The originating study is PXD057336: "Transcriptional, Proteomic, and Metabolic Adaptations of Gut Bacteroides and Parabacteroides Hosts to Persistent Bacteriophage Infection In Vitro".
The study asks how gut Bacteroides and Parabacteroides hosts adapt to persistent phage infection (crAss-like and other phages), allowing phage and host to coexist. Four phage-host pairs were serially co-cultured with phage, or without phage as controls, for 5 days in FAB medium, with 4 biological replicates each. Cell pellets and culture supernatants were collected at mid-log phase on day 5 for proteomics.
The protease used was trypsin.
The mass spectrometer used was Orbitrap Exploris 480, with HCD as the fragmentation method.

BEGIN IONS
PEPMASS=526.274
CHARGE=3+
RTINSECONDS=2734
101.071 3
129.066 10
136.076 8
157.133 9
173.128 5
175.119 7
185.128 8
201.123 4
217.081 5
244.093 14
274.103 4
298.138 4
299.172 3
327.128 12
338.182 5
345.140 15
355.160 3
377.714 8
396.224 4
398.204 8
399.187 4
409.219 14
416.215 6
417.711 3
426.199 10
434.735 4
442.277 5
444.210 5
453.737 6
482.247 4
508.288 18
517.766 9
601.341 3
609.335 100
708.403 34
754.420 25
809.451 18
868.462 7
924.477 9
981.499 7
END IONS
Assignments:
175.12	y1+ +R
601.34	y5+
398.20	b8-H2O++
101.07	a1+
136.08	imm Y
Peptide call: QGKDAAEIYIQQGR 60%
Observed mass: 1575.800 Da
Likely co-fragmented peptide: AGDTVTVAYR/2 at m/z 526.77, with b2+ 129.07, b3+ 244.09, y2+ 338.18, b4+ 345.14, y3+ 409.22, b5+ 444.21, y4+ 508.29, y5+ 609.34, y6+ 708.40, y7+ 809.45, y8+ 924.48, y9+ 981.50